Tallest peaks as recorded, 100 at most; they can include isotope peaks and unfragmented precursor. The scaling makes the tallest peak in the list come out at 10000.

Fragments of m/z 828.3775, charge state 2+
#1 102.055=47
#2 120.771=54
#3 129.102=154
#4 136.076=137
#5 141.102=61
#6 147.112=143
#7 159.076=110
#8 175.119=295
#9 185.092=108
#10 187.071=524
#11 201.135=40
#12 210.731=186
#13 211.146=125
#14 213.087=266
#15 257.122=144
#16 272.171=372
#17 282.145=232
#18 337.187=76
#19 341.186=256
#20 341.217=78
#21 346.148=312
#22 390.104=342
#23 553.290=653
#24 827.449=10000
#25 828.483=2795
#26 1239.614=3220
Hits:
1) GEETPDYSM[+15.9949]EIQLK (prob. 40%)
2) TMRSSPHSTSQDGHK (prob. 15%)
Observed mass: 1654.740 Da
Fragment ions, taking the likeliest candidate:
* 147.112 = y1
* 1239.614 = y10
* 187.071 = b2
* 129.102 = y1-H2O
* 159.076 = a2
* 185.092 = int. PD-CO
* 213.087 = int. PD
* 102.055 = imm(E)
* 136.076 = imm(Y)

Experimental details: Taxonomy: Chlamydomonas reinhardtii. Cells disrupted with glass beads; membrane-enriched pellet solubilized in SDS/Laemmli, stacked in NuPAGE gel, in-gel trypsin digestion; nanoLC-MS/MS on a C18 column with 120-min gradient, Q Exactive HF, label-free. Digest: trypsin. The experiment used Q Exactive HF as its mass spectrometer.